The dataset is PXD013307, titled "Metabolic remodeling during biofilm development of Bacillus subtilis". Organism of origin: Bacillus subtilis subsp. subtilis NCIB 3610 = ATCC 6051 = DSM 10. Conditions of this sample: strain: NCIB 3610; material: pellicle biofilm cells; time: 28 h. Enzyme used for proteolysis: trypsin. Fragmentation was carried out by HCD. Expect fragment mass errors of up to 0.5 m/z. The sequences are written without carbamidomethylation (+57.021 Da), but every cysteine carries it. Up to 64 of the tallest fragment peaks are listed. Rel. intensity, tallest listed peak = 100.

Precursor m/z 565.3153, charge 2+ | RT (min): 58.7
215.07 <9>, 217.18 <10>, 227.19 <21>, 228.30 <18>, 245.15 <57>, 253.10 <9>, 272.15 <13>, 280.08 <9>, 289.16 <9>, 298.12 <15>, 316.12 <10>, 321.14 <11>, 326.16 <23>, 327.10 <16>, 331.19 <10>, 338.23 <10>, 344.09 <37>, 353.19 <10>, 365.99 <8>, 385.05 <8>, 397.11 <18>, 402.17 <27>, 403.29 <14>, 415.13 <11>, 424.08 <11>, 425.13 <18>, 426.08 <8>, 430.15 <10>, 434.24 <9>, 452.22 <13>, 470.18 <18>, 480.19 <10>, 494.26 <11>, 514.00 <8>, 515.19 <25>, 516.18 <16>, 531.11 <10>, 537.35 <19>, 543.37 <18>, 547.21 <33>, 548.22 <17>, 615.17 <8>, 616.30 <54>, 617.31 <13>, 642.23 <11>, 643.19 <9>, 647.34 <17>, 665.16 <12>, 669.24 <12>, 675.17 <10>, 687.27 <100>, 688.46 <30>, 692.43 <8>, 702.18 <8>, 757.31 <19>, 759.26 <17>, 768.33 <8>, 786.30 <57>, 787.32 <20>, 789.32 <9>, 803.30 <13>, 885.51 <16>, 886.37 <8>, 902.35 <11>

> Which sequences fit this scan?
1. EDVVATILNR [99%]

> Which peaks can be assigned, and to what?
{"b2+": 245.15, "y2+": 289.16, "a3+": 316.12, "b3-H2O+": 326.16, "b3+": 344.09, "y3+": 402.17, "a4+": 415.13, "b4-H2O+": 425.13, "y4+": 515.19, "b6+": 615.17, "y5+": 616.30, "y5+ M+1": 617.31, "y6+": 687.27, "y6+ M+1": 688.46, "y7+": 786.30, "y7+ M+1": 787.32, "y8+": 885.51, "y8+ M+1": 886.37}